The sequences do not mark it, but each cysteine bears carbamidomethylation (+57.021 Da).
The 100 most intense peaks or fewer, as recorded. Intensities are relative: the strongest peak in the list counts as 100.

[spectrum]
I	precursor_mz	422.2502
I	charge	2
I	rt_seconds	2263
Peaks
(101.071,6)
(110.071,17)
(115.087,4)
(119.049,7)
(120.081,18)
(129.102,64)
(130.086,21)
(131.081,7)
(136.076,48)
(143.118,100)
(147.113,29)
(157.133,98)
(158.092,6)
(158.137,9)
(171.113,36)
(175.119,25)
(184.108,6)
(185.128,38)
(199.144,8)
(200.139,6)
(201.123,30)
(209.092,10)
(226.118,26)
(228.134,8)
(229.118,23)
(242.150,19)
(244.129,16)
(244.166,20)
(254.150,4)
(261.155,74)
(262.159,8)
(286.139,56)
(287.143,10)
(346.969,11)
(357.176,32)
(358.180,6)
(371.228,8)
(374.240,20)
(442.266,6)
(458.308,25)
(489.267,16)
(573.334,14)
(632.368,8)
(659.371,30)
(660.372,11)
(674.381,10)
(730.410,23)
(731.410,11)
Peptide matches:
1) LAGLDINK 0.99
Mass error: -0.4 ppm; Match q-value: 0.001; Precursor neutral mass: 842.486 Da
Fragment annotation: 129.102 y1-H2O, 130.086 y1-NH3, 147.113 y1, 157.133 a2, 158.137 a2 M+1, 185.128 b2, 242.150 b3, 244.129 y2-NH3, 261.155 y2, 262.159 y2 M+1, 286.139 internal GLD, 287.143 internal GLD M+1, 357.176 internal AGLD, 358.180 internal AGLD M+1, 374.240 y3, 489.267 y4, 659.371 y6, 660.372 y6 M+1, 730.410 y7, 731.410 y7 M+1

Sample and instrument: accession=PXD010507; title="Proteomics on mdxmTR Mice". This one is from Mus musculus. Experimental condition: strain: mdxmTR; material: skeletal muscle. The protease here was trypsin. Mass spectrometer used: Q Exactive.